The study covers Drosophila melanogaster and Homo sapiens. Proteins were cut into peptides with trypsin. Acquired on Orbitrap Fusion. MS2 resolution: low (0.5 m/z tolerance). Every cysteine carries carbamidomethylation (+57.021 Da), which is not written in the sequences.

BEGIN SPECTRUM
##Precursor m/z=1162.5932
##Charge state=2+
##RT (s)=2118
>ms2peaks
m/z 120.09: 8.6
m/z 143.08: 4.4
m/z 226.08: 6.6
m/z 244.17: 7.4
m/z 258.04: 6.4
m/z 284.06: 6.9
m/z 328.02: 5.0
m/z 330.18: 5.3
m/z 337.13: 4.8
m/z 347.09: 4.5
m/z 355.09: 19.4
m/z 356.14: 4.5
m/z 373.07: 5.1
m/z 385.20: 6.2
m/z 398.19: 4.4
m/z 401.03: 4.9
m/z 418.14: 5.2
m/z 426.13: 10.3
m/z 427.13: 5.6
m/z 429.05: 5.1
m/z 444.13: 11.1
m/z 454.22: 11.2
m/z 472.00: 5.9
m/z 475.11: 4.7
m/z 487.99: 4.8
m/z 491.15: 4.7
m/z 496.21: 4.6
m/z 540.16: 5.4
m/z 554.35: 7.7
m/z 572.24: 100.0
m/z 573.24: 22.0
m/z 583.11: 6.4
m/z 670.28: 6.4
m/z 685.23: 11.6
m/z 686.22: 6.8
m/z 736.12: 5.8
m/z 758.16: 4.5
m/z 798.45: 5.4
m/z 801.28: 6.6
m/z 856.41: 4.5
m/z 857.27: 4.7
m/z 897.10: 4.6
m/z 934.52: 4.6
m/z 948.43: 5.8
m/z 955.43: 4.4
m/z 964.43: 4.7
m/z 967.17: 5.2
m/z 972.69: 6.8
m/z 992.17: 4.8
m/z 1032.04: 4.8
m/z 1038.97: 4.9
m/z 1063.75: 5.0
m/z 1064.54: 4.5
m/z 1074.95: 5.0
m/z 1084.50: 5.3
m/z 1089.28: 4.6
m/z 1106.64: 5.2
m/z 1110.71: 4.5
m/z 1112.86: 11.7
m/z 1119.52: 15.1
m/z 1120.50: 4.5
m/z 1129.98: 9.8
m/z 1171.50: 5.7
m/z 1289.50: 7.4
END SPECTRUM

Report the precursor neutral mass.
First m/z − 1.00728, then × 2: 2323.172 Da.

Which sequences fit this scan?
- AATEVNTNFSGIFSSLLPGAEAK (0.99)

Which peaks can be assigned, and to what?
120.09 is imm(F) | 143.08 is b2+ | 226.08 is b3-H2O+ | 244.17 is b3+ | 330.18 is y3-NH3+ | 347.09 is y3+ | 355.09 is b4-H2O+ | 356.14 is b4-H2O+ isotope | 373.07 is b4+ | 418.14 is y4+ | 444.13 is a5+ | 454.22 is b5-H2O+ | 475.11 is y5+ | 554.35 is y6-H2O+ | 572.24 is y6+ | 573.24 is y6+ isotope | 670.28 is b7-NH3+ | 685.23 is y7+ | 686.22 is y7+ isotope | 798.45 is y8+ | 801.28 is b8+ | 948.43 is b9+ | 955.43 is y10-NH3+ | 1119.52 is y11+ | 1120.50 is y11+ isotope | 1289.50 is y13+

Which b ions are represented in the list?
b2, b3, b4, b8 and b9.

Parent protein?
LD32453p (Q4QQB8, Drosophila melanogaster), residues 1042 to 1064; it is shared, with other genes numbering 1.